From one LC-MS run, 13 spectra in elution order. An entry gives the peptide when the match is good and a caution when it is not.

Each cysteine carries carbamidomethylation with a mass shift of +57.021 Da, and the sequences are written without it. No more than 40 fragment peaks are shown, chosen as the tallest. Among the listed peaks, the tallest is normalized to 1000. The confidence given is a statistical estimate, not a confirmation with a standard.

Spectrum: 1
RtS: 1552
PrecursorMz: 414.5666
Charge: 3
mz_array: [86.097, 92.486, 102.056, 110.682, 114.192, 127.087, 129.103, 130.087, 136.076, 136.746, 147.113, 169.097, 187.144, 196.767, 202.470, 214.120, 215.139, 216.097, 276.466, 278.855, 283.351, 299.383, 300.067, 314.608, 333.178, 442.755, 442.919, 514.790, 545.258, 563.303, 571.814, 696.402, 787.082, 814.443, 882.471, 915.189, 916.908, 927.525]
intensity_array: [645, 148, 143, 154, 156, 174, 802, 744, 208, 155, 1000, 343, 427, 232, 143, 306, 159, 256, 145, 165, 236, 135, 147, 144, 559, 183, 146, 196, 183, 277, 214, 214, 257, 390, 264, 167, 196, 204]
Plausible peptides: unassigned
Observed mass: 1240.678 Da

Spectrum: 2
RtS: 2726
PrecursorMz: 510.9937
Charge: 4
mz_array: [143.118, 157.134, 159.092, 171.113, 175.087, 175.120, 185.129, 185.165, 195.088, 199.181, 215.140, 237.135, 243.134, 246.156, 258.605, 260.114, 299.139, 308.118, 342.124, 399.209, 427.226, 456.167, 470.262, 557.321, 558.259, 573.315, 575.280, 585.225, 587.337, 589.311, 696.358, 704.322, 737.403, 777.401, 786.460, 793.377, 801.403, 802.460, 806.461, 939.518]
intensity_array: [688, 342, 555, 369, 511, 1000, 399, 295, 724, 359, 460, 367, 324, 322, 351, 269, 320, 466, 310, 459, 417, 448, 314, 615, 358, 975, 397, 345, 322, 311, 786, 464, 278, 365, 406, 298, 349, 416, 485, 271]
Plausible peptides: unidentified
Observed mass: 2039.946 Da

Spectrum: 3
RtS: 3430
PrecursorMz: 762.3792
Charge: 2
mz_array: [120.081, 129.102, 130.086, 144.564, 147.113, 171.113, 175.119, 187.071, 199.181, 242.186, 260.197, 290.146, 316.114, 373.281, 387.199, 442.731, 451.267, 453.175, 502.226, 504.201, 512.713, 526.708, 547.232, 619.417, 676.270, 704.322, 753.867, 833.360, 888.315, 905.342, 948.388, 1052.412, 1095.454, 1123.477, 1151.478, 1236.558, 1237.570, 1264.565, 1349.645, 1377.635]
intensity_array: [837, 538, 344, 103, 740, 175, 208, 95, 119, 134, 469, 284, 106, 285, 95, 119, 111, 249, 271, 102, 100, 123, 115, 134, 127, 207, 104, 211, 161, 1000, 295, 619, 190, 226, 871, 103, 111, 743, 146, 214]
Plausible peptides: unassigned
Observed mass: 1522.744 Da
Several fragments fit a peptide of similar m/z: LGEEFDETTPDDR, 2+, precursor 762.32. Ions: b2 171.113, y1 175.119, y2 290.146, y4 502.226, y6 704.322, y7 833.360, y8 948.388, y9 1095.454

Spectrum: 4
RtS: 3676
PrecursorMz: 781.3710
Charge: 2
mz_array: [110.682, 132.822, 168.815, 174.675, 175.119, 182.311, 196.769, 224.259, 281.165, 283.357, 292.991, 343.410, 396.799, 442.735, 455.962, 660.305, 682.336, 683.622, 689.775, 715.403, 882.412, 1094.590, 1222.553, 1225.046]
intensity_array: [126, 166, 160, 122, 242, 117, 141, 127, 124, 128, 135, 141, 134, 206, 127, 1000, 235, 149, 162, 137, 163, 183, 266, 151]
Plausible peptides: not identified
Observed mass: 1560.727 Da

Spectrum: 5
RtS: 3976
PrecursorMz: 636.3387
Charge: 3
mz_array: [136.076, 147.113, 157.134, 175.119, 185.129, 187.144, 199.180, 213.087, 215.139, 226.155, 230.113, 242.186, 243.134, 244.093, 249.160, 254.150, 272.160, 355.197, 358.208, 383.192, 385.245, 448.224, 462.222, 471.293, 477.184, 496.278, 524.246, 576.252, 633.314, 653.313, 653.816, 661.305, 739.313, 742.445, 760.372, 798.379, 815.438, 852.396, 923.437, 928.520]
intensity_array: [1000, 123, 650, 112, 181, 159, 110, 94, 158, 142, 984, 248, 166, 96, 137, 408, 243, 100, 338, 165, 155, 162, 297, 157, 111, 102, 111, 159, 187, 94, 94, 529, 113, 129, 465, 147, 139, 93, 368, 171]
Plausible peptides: no confident match
Observed mass: 1905.994 Da

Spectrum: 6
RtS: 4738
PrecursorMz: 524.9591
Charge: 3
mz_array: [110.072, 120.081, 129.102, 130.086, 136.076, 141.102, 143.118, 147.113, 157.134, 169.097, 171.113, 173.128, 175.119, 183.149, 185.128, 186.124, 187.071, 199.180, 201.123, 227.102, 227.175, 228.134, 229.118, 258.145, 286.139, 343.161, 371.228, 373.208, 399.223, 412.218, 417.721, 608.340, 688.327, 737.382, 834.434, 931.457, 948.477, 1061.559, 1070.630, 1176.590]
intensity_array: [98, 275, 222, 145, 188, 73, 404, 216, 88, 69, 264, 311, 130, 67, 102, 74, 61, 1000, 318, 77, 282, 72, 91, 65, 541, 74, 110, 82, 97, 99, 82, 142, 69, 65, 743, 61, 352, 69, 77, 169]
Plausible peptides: unidentified
Observed mass: 1571.855 Da

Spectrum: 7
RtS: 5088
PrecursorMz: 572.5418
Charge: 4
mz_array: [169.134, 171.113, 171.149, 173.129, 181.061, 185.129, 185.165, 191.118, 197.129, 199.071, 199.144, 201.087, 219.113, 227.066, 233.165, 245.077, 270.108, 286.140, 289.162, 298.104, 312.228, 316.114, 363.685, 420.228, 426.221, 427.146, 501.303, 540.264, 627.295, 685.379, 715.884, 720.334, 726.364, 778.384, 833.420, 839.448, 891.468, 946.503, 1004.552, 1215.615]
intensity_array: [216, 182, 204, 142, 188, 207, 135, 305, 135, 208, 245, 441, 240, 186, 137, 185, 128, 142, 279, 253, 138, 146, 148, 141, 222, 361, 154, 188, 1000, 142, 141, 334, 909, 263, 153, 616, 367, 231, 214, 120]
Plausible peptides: no reliable match
Observed mass: 2286.138 Da

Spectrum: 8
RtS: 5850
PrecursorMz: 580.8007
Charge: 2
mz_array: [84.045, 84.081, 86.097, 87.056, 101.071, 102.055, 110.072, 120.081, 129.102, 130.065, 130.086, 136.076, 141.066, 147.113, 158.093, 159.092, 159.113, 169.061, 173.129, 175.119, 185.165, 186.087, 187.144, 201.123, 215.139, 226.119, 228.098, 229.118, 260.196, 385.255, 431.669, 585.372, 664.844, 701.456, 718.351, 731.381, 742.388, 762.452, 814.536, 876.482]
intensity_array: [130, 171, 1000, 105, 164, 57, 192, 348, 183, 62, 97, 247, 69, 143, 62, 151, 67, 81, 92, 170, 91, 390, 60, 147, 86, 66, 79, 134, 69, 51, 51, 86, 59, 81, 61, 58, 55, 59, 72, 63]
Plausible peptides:
* LDTLEEWVR (prob. 0.60)
* other (prob. 0.40)
Observed mass: 1159.587 Da
Peak annotations:
- y1, 175.119
- y5, 718.351
- b2, 229.118
- y1-17, 158.093
- a2, 201.123
- imm. E-18, 84.045
- imm. L/I, 86.097
- imm. E, 102.055
- imm. W, 159.092

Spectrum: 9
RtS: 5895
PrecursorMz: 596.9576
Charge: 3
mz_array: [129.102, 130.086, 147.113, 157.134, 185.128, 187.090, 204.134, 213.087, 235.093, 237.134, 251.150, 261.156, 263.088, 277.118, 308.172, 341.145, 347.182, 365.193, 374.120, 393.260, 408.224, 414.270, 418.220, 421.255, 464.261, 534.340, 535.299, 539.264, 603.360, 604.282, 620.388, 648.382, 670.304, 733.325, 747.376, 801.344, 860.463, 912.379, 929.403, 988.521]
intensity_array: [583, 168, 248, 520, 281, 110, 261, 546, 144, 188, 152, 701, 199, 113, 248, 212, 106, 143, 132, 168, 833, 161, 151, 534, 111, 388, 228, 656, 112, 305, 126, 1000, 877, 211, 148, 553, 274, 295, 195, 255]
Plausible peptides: no reliable match
Observed mass: 1787.851 Da

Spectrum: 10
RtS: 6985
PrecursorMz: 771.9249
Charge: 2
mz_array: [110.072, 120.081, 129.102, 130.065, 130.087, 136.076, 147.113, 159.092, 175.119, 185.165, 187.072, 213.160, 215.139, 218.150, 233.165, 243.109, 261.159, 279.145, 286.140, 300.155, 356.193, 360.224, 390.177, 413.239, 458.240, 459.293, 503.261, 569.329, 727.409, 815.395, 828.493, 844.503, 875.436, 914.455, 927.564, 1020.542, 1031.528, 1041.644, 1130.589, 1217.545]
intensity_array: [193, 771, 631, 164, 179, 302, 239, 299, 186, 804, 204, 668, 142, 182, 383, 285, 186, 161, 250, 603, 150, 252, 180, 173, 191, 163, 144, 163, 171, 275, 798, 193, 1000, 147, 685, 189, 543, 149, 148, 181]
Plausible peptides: unknown
Observed mass: 1541.835 Da

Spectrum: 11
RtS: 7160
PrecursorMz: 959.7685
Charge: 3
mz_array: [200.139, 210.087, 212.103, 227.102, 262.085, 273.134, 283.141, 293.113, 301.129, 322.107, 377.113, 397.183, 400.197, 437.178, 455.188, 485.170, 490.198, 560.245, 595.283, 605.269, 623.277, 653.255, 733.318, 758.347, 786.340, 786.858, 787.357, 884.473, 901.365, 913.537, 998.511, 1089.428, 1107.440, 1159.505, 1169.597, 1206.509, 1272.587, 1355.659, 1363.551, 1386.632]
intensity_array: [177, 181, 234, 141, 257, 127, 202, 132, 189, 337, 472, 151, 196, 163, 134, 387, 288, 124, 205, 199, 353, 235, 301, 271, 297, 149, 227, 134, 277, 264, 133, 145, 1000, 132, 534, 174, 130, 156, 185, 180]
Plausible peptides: not identified
Observed mass: 2876.284 Da

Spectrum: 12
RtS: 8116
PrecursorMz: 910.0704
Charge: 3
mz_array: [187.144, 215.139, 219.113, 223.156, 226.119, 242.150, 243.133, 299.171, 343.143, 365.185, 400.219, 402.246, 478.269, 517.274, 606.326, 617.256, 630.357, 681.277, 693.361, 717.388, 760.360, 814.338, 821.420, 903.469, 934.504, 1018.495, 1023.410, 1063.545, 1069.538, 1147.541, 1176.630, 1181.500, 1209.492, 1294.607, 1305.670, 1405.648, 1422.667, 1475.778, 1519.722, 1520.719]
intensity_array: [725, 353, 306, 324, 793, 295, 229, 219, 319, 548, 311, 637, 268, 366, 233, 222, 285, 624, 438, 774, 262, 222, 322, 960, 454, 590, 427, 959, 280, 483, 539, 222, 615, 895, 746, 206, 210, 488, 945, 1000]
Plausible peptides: no confident match
Observed mass: 2727.189 Da

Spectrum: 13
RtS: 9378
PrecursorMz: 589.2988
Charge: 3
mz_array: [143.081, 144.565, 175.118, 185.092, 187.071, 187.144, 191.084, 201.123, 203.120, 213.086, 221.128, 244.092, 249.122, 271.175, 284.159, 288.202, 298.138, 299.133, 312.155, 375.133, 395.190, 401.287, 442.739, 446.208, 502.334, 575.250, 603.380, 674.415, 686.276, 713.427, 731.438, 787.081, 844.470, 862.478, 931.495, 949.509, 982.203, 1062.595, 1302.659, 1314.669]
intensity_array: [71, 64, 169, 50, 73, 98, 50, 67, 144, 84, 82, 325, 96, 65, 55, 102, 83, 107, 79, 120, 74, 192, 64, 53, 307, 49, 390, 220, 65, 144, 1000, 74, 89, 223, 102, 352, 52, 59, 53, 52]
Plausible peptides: no reliable match
Observed mass: 1764.875 Da

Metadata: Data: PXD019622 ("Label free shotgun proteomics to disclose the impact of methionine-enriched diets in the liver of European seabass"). This sample is of Dicentrarchus labrax origin. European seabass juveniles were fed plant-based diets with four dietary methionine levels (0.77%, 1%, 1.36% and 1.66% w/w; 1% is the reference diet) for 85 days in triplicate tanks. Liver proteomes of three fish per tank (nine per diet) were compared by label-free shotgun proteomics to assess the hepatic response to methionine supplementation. The sample: material: liver; time: 85 days of feeding. Enzyme: trypsin. What were the spectra measured on? Q Exactive.